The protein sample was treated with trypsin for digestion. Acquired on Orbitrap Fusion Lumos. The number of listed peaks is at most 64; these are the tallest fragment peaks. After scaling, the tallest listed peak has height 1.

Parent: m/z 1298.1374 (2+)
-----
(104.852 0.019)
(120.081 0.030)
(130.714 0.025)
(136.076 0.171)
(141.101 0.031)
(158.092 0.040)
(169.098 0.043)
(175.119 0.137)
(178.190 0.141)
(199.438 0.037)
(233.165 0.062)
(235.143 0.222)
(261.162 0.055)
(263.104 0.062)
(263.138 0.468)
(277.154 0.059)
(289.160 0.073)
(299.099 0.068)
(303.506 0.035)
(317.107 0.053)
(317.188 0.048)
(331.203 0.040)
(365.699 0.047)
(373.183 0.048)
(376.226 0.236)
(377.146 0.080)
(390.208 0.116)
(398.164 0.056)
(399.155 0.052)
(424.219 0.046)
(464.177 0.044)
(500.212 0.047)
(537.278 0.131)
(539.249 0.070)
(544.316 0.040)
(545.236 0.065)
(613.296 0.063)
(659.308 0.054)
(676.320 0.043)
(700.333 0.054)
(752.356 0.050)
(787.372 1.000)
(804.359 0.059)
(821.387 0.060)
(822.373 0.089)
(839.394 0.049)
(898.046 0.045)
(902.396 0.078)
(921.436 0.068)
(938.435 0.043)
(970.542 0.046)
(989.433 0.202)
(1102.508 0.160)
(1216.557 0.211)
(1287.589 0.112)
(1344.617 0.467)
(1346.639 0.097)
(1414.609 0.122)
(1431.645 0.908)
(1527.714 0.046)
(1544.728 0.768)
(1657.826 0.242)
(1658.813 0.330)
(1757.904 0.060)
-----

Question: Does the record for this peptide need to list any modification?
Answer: Negative.

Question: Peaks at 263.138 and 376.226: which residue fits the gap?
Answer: The residue matching the gap of 113.088 is leucine or isoleucine (L/I), residue mass 113.084.

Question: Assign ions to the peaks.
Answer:
| m/z | ion |
|---|---|
| 175.119 | y1+ |
| 289.160 | y2+ |
| 390.208 | y3+ |
| 537.278 | y4+ |
| 700.333 | y5+ |
| 787.372 | y6+ |
| 902.396 | y7+ |
| 989.433 | y8+ |
| 1102.508 | y9+ |
| 1216.557 | y10+ |
| 1287.589 | y11+ |
| 1344.617 | y12+ |
| 1431.645 | y13+ |
| 1544.728 | y14+ |
| 1657.826 | y15+ |
| 263.138 | b2+ |
| 376.226 | b3+ |
| 752.356 | b6+ |
| 839.394 | b7+ |
| 158.092 | y1-NH3+ |
| 373.183 | y3-NH3+ |
| 1414.609 | y13-NH3+ |
| 1527.714 | y14-NH3+ |
| 821.387 | b7-H2O+ |
| 822.373 | b7-NH3+ |
| 921.436 | b8-NH3+ |
| 235.143 | a2+ |
| 263.104 | int. FD |
| 277.154 | int. YL |
| 299.099 | int. DNS-H2O |
| 317.107 | int. DNS |
| 377.146 | int. FDN |
| 424.219 | int. YLF |
| 464.177 | int. FDNS |
| 539.249 | int. YLFD |
| 120.081 | immonium F |
| 136.076 | immonium Y |

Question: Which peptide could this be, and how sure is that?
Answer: VYLFDNSVILSGANLSDSYFTNR
Reliability: 0.99

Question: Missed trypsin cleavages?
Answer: None.